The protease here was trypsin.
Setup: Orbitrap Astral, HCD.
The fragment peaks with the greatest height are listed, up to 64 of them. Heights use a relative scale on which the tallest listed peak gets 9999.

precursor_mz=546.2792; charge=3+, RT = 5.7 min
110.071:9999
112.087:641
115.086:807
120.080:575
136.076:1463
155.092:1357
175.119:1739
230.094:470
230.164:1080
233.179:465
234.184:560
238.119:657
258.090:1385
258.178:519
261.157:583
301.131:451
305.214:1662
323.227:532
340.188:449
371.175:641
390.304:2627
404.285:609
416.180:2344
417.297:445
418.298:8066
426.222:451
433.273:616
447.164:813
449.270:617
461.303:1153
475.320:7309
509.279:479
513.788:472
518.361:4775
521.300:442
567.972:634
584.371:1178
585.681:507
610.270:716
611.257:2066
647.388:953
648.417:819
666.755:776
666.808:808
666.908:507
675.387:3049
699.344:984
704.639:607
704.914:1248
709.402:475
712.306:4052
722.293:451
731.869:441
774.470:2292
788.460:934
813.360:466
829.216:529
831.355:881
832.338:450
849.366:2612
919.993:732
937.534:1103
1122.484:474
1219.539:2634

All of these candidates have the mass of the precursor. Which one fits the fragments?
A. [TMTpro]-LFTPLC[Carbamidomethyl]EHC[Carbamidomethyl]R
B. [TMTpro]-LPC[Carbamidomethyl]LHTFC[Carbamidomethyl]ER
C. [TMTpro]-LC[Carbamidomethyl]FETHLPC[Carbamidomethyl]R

B: [TMTpro]-LPC[Carbamidomethyl]LHTFC[Carbamidomethyl]ER. Matched ions (b and y): 6 for A, 12 for B and 5 for C.

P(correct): 0.99
Fragment ions:
175.119	y1
611.257	y4
712.306	y5
849.366	y6
1122.484	y8
1219.539	y9
610.270	y9(2+)
418.298	b1
675.387	b3
788.460	b4
513.788	b6(2+)
731.869	b9(2+)
447.164	y3-NH3
831.355	y6-H2O
832.338	y6-NH3
416.180	y6-H2O(2+)
390.304	a1
647.388	a3
230.094	int. PC[Carbamidomethyl]-CO
258.090	int. PC[Carbamidomethyl]
371.175	int. PC[Carbamidomethyl]L
110.071	imm H
112.087	imm R-NH3
120.080	imm F
305.214	whole tag